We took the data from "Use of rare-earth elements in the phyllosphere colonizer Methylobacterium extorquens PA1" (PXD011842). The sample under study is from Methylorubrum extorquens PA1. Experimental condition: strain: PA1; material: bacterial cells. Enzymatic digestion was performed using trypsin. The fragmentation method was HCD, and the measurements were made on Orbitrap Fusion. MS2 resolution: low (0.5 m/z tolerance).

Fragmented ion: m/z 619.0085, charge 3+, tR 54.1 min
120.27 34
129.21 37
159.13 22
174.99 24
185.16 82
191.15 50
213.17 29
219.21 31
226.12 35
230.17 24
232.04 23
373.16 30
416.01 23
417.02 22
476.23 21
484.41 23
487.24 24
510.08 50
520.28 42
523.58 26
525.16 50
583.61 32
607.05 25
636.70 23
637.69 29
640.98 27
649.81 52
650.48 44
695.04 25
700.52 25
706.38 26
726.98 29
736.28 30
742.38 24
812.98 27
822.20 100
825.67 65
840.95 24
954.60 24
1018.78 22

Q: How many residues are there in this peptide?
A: A total of 17 residues.

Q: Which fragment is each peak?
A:
y1 174.99
y4 487.24
y7 825.67
y8 954.60
y12^2 649.81
y13^2 706.38
y14^2 742.38
y15^2 822.20
b2 213.17
b3 373.16
b16^2 840.95
y12-H2O^2 640.98
y15-H2O^2 812.98
a2 185.16

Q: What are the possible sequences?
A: IVC(cam)ALGGTEEPIQALKR, secure, 99%